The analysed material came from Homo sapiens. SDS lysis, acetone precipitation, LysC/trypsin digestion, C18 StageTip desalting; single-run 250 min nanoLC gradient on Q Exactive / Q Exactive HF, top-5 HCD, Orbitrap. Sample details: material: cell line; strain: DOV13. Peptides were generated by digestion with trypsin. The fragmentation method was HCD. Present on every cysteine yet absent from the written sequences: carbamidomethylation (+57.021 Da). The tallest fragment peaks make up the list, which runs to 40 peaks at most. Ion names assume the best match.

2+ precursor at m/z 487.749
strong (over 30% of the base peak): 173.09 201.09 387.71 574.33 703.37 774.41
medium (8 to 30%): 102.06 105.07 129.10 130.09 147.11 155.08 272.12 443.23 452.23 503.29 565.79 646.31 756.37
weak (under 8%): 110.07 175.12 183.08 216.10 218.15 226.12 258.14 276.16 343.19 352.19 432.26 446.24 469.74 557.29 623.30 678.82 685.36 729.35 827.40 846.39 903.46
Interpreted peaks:
y1 +K	147.11
y2 +E	276.16
y3 +R	432.26
y4 +A	503.29
y5 +A	574.33
y6 +E	703.37
y6++	352.19
y7 +A	774.41
y7++	387.71
y8 +E	903.46
y8++	452.23
b2 +AE	201.09
b3 +A	272.12
y1-H2O	129.10
y1-NH3	130.09
y2-H2O	258.14
y6-H2O	685.36
y6-H2O++	343.19
y8-H2O++	443.23
b2-H2O	183.08
a2	173.09
immonium E	102.06
Ranked matches:
1. AEAEAAREK (secure, 99%)
PTMs: none; Bonds covered: 8 of 8; Taxon: Homo sapiens; Observed mass: 973.483 Da